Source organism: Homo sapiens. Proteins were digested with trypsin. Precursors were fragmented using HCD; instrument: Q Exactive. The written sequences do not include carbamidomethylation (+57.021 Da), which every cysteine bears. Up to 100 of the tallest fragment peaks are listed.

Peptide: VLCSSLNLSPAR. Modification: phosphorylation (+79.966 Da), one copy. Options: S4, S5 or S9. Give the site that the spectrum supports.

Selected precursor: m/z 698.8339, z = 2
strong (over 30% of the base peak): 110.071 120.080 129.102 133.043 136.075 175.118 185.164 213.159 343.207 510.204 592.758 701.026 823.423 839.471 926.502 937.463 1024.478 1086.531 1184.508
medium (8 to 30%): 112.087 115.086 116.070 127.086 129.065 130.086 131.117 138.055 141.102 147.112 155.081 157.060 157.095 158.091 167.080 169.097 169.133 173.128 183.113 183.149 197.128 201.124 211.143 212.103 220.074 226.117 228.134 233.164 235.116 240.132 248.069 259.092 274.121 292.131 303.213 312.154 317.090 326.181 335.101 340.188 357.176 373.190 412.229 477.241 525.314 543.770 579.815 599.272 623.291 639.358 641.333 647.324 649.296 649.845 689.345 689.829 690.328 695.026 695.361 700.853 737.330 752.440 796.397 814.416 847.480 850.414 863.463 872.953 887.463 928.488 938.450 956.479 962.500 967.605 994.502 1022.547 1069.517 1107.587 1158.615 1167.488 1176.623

S9 carries the modification: VLCSSLNLS(ph)PAR. Agreement with y(4) at 510.204, y(6) at 737.330 and y(7) at 850.414 is found for S9 but not for S5. The evidence from y(4) at 510.204, y(6) at 737.330 and y(7) at 850.414 fits S9 and not S4.

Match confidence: 0.99
Matched peaks: {"175.118": "y(1)", "343.207": "y(3)", "510.204": "y(4)", "623.291": "y(5)", "737.330": "y(6)", "850.414": "y(7)", "1024.478": "y(9)", "1184.508": "y(10)", "592.758": "y(10)(2+)", "649.296": "y(11)(2+)", "213.159": "b(2)", "373.190": "b(3)", "887.463": "b(8)", "158.091": "y(1)-17", "326.181": "y(3)-17", "412.229": "y(4)-98", "525.314": "y(5)-98", "639.358": "y(6)-98", "752.440": "y(7)-98", "839.471": "y(8)-98", "926.502": "y(9)-98", "1086.531": "y(10)-98", "1167.488": "y(10)-17", "543.770": "y(10)-98(2+)", "956.479": "b(9)-98", "185.164": "a(2)", "649.845": "p-98(2+)", "689.829": "p-18(2+)", "141.102": "PA-28 internal", "169.097": "PA internal", "173.128": "SL-28 internal", "183.113": "SL-18 internal", "201.124": "SL internal", "220.074": "CS-28 internal", "228.134": "LN internal", "248.069": "CS internal", "274.121": "LC internal", "317.090": "CSS-18 internal", "335.101": "CSS internal", "112.087": "R-17 immonium", "133.043": "C(cam) immonium", "690.328": "p-18(2+) isotope"}